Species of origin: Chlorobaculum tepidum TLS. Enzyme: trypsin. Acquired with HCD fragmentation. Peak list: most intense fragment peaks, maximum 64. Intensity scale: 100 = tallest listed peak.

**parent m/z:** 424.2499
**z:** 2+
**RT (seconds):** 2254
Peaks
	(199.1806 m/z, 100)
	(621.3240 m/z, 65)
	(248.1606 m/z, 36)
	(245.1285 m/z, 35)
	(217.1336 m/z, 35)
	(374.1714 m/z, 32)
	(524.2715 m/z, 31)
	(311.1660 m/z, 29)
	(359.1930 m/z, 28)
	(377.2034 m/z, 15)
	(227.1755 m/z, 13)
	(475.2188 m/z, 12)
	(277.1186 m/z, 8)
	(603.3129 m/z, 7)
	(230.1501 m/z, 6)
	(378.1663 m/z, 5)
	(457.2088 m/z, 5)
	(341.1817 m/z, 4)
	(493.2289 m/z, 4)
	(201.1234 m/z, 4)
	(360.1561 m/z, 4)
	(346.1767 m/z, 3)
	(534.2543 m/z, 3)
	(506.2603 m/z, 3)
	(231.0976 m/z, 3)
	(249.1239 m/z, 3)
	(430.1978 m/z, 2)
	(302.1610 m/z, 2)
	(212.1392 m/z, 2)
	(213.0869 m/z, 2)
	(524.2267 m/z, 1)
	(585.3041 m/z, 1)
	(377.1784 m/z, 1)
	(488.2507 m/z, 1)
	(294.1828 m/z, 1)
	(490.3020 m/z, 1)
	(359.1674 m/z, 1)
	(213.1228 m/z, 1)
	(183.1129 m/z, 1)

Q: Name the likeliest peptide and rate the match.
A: {"LIPFETK": "very likely"}

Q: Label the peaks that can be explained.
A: 199.1806 = a2, 621.3240 = y5, 248.1606 = y2, 245.1285 = int(PF), 217.1336 = int(PF-CO), 374.1714 = int(PFE), 524.2715 = y4, 311.1660 = y5++, 359.1930 = y3-H2O, 377.2034 = y3, 227.1755 = b2, 475.2188 = int(PFET), 277.1186 = int(FE), 603.3129 = y5-H2O, 230.1501 = y2-H2O, 378.1663 = int(FET), 360.1561 = int(FET-H2O), 506.2603 = y4-H2O, 231.0976 = int(ET), 249.1239 = int(FE-CO), 302.1610 = y5-H2O++, 213.0869 = int(ET-H2O)

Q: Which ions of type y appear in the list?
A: y2, y3, y4 and y5.